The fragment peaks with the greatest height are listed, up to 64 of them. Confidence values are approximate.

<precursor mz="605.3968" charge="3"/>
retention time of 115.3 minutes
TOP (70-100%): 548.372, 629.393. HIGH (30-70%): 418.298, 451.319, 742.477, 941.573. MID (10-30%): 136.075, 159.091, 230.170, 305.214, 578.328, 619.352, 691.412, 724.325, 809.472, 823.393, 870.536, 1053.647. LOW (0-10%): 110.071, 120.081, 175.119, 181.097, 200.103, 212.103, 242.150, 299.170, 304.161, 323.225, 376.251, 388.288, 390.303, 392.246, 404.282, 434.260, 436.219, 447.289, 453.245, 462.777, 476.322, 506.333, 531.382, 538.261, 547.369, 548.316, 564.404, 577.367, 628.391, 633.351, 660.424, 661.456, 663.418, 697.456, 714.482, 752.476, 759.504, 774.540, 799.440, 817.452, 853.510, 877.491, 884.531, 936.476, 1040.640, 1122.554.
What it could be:
#1 (+304.21)-LPNIQAVLLPK(+304.21) | 99%
Modified residues: a TMTpro tag on the N-terminus and a TMTpro tag on K11
Formula: C73[13C]14H150N16[15N]4O20
Monoisotopic mass: 1813.1686 Da
Bond coverage: 9 of 10
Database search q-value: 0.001
Specificity: one end was not made by the enzyme
Fragment ions: y1 +K(+304.21) = 451.319; y2 +P = 548.372; y3 +L = 661.456; y4 +L = 774.540; b1 +(+304.21)-L = 418.298; b3 +PN = 629.393; b4 +I = 742.477; b5 +Q = 870.536; b6 +A = 941.573; b7 +V = 1040.640; b5-NH3 = 853.510; a1 = 390.303; a4 = 714.482; internal-QA = 200.103; internal-PN = 212.103; internal-IQ = 242.150; internal-QAV = 299.170; internal-PNIQ = 453.245; whole tag = 305.214

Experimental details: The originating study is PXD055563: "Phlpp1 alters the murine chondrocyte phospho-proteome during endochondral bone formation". The sample material stems from Mus musculus. Sample conditions: material: chondrocytes; extract: total protein (unenriched); fraction: 03. enzyme=trypsin. Instrument used: Orbitrap Fusion Lumos.